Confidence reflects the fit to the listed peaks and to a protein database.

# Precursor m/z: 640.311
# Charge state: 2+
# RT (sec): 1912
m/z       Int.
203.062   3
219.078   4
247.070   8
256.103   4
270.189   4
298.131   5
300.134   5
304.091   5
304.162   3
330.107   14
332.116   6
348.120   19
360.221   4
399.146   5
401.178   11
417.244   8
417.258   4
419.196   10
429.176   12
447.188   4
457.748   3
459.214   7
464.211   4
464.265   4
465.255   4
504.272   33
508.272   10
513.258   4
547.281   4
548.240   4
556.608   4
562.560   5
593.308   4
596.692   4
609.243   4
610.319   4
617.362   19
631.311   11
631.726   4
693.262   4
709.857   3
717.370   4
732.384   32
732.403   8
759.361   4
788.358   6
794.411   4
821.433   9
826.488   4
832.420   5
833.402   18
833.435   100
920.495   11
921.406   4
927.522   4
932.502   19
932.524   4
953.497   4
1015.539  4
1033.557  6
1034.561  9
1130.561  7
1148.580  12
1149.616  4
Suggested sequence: MDTVTDLSLRE (very high)
Chemical formula: C52H90N14O21S; Calculated monoisotopic mass: 1278.6126 Da; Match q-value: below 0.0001; Protein match: Probable acyl carrier protein CCNA_01221 (CCNA_01221, A0A0H3C7L7); Protein positions: 4-14; Species: Caulobacter vibrioides; Specificity: one end was not made by the enzyme; Order taken from the database: R10-E11
Ion assignments: 304.162 (y2) | 417.244 (y3) | 504.272 (y4) | 617.362 (y5) | 732.384 (y6) | 833.435 (y7) | 932.502 (y8) | 1033.557 (y9) | 1148.580 (y10) | 247.070 (b2) | 348.120 (b3) | 447.188 (b4) | 548.240 (b5) | 457.748 (y8-H2O^2) | 1015.539 (y9-H2O) | 508.272 (y9-H2O^2) | 1130.561 (y10-H2O) | 330.107 (b3-H2O) | 429.176 (b4-H2O) | 219.078 (a2) | 419.196 (a4) | 631.311 (p-H2O^2)

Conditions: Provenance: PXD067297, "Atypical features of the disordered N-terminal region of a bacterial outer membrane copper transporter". The sample is from Caulobacter vibrioides NA1000. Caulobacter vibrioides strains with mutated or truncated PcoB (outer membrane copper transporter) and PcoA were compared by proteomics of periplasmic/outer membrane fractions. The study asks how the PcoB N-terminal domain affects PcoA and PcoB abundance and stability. Conditions of this sample: strain: NA1000; medium: PYE. Cleavage enzyme: trypsin. Instrument: timsTOF Pro.